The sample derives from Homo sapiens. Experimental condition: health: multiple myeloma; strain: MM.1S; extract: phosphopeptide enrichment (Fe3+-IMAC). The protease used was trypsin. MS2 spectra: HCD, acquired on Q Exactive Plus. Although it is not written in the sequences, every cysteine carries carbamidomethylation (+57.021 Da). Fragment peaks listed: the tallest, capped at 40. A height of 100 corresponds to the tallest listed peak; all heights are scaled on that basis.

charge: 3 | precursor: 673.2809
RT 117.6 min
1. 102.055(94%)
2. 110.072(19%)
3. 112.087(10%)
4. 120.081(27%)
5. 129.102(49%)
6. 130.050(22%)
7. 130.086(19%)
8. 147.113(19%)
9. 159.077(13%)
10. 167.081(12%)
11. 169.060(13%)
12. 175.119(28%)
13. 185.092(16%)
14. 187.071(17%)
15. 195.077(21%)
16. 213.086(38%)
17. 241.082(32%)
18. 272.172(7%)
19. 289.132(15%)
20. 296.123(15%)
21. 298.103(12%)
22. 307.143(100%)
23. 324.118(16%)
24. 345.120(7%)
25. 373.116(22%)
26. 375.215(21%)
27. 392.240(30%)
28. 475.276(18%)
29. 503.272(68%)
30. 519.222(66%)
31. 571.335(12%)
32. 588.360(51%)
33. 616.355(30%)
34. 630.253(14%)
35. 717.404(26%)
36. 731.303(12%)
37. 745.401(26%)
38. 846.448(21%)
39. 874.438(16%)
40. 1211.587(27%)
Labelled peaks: y1+ +K = 147.113 | y2+ +C = 307.143 | y4+ +PD = 519.222 | b3+ +RAF = 375.215 | b4+ +Q = 503.272 | b5+ +L = 616.355 | b6+ +E = 745.401 | b7+ +E = 874.438 | y1-H2O+ = 129.102 | y1-NH3+ = 130.086 | y2-H2O+ = 289.132 | y5-H2O+ = 630.253 | y6-H3PO4+ = 731.303 | a4+ = 475.276 | a5+ = 588.360 | a6+ = 717.404 | a7+ = 846.448 | internal-PDC = 373.116 | immonium E = 102.055 | immonium R-NH3 = 112.087 | immonium F = 120.081
Assignment: RAFQLEEGEET[Phospho]EPDCK (almost certain)
PTMs: phosphorylation on T11 | Mass error: +3.6 ppm | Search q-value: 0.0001 | Taxon: Homo sapiens | Order not fixed by the main ion series: R1-F3, G8-E12, P13-D14